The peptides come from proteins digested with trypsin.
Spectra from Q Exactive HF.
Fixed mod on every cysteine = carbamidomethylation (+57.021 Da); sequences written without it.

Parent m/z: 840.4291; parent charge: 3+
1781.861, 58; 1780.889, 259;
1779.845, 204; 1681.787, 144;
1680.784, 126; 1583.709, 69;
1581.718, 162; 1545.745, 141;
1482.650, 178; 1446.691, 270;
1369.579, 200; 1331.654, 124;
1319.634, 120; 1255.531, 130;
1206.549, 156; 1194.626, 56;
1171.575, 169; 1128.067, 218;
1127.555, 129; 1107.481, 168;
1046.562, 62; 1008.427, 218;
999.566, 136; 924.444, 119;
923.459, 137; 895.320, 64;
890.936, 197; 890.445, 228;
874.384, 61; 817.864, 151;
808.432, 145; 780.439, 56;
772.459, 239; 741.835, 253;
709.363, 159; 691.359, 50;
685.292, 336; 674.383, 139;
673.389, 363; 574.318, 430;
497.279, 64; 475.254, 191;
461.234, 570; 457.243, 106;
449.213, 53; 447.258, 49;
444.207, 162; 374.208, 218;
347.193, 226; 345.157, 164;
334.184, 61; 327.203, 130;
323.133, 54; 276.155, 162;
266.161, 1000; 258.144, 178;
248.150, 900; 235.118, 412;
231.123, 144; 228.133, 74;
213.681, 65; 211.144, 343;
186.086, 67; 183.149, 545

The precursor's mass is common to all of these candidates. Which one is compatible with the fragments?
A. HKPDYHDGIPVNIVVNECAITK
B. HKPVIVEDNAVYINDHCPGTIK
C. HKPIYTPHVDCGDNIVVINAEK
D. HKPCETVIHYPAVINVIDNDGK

Answer: C

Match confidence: 0.99
Labelled peaks:
266.161: b2
248.150: b2-H2O
461.234: y4
183.149: internal PI-CO
574.318: y5
235.118: internal PH
673.389: y6
211.144: internal PI
1446.691: y13
772.459: y7
890.445: y16 2+
347.193: y3
374.208: internal PIY
1779.845: y16
475.254: internal PIYT
258.144: y2-H2O
1171.575: b10-NH3
444.207: y4-NH3
276.155: y2
709.363: internal PIYTPH
817.864: b14 2+
231.123: y4 2+
1545.745: y14
999.566: y9
327.203: internal NIV
1127.555: y20 2+
1331.654: y12
228.133: internal NI
186.086: internal NA
334.184: internal PHV
449.213: internal PHVD